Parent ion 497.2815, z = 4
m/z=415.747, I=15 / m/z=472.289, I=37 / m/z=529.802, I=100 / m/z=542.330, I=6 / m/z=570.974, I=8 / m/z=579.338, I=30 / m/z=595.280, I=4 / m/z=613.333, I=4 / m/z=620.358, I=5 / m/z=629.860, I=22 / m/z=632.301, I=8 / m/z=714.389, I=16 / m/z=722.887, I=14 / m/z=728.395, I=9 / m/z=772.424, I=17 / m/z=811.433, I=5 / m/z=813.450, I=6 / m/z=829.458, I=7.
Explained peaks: y7(2+) 415.747 | y8(2+) +L 472.289 | y9(2+) +D 529.802 | y10(2+) +V 579.338 | y11(2+) +T 629.860 | y13(2+) +GE 722.887 | y14(2+) +V 772.424 | b5 542.330 | b7 +GE 728.395 | y6-17 714.389 | y7-17 813.450 | b8-18 811.433
Call: GTVK[Carbamidomethyl]VGETVDLVGLRETR
Confidence: 25%
Other candidates: [Carbamidomethyl]-GTVKVGETVDLVGLRETR - 15%; anything else - 60%

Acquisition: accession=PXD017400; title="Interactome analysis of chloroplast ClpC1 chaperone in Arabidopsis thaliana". This one is from Arabidopsis thaliana. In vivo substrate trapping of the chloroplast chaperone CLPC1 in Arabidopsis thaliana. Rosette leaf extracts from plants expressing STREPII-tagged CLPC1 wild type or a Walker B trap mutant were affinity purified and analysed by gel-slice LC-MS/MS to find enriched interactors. Conditions of this sample: material: rosette leaf, StrepTactin affinity eluate. The peptides result from digestion with trypsin. Acquired on Q Exactive.